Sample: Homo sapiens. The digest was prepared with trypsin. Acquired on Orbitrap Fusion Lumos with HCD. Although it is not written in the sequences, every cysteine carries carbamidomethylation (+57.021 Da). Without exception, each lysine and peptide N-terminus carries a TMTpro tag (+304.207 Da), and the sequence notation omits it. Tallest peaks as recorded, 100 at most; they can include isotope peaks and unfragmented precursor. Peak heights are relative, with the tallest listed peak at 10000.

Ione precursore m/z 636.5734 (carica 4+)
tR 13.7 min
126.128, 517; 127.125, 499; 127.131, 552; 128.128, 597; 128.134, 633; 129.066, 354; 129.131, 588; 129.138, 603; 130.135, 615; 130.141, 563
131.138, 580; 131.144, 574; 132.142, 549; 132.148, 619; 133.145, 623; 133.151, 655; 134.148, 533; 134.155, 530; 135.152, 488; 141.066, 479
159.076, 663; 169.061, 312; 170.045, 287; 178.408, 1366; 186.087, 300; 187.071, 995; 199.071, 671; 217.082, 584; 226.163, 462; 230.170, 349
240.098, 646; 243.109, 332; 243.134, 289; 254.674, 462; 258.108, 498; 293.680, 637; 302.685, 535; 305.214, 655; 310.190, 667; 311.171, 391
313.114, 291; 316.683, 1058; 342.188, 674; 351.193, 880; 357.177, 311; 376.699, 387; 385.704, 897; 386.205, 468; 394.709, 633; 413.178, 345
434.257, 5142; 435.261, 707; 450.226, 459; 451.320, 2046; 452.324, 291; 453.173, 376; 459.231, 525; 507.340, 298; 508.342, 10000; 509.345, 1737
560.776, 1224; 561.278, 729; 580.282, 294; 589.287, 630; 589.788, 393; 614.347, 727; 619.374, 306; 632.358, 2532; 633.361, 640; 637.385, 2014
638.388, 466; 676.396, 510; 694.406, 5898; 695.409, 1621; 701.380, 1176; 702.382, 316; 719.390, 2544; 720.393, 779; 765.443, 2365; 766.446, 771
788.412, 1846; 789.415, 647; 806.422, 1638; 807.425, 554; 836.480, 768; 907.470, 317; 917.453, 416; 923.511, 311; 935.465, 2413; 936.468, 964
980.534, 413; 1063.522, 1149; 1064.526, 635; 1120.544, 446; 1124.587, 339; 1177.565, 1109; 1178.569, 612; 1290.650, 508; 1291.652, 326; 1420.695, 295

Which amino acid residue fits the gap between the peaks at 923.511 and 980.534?
With a residue mass of 57.021, glycine (G) matches the gap of 57.023.

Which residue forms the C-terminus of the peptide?
That is lysine (K).

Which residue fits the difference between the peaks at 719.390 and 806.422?
A gap of 87.032 fits serine (S), residue mass 87.032.

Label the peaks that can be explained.
reporter ion	126.13
reporter ion	127.13
reporter ion	127.13
reporter ion	128.13
reporter ion	128.13
internal AG	129.07
reporter ion	129.13
reporter ion	129.14
reporter ion	130.14
reporter ion	130.14
reporter ion	131.14
reporter ion	131.14
reporter ion	132.14
reporter ion	132.15
reporter ion	133.15
reporter ion	133.15
reporter ion	134.15
reporter ion	134.16
reporter ion	135.15
internal SA-H2O	141.07
internal SA	159.08
internal EG-H2O	169.06
internal QG	186.09
internal EG	187.07
internal SE-H2O	199.07
internal SE	217.08
y1++	226.16
internal EQ-H2O	240.10
internal QGG	243.11
internal LE	243.13
y2++	254.67
internal EQ	258.11
whole tag	305.21
y3-H2O++	310.19
internal GGLE	357.18
b1+	434.26
b1+ iso1	435.26
y1+	451.32
y1+ iso1	452.32
y2+	508.34
y2+ iso1	509.35
b3-H2O+	614.35
y3-H2O+	619.37
b3+	632.36
b3+ iso1	633.36
y4-H2O+	676.40
y4+	694.41
y4+ iso1	695.41
b4-H2O+	701.38
b4-H2O+ iso1	702.38
b4+	719.39
b4+ iso1	720.39
y5+	765.44
y5+ iso1	766.45
b5-H2O+	788.41
b5-H2O+ iso1	789.42
b5+	806.42
b5+ iso1	807.43
y6+	836.48
a6+	907.47
b6-H2O+	917.45
y7+	923.51
b6+	935.47
b6+ iso1	936.47
y8+	980.53
b7+	1063.52
b7+ iso1	1064.53
b8+	1120.54
y10+	1124.59
b9+	1177.57
b9+ iso1	1178.57
b10+	1290.65
b10+ iso1	1291.65

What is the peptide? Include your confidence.
EPTSSEQGGLEGSGSAAGEGK (confidence 99%)

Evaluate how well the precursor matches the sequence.
Taking 636.5734 as the calculated m/z, the error equals 0.0 ppm.